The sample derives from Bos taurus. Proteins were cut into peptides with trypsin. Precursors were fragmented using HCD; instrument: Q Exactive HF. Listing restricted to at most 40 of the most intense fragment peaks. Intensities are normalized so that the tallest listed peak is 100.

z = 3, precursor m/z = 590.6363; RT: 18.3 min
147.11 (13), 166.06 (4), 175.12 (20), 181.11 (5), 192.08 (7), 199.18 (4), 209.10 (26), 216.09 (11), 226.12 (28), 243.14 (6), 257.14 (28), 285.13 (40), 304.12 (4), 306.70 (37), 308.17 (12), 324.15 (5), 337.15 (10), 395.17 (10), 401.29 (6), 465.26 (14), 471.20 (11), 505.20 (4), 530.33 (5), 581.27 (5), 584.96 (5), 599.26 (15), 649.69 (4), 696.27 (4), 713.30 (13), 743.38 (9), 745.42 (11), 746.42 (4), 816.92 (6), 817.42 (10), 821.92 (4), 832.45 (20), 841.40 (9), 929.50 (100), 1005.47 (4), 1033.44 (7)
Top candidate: HFGEQNKPSSQEILR, 99%
Mods: none | Formula: C76H120N24O25 | Backbone bonds with an ion: 11 of 14
Peaks accounted for:
| m/z | ion |
|---|---|
| 175.12 | y1 |
| 243.14 | internal NK |
| 257.14 | a2 |
| 285.13 | b2 |
| 324.15 | b3-H2O |
| 401.29 | y3 |
| 465.26 | y8 2+ |
| 471.20 | b4 |
| 530.33 | y4 |
| 584.96 | precursor-NH3 3+ |
| 599.26 | b5 |
| 696.27 | b6-NH3 |
| 713.30 | b6 |
| 743.38 | y13 2+ |
| 745.42 | y6 |
| 816.92 | y14 2+ |
| 817.42 | y14 2+ isotope |
| 832.45 | y7 |
| 841.40 | b7 |
| 929.50 | y8 |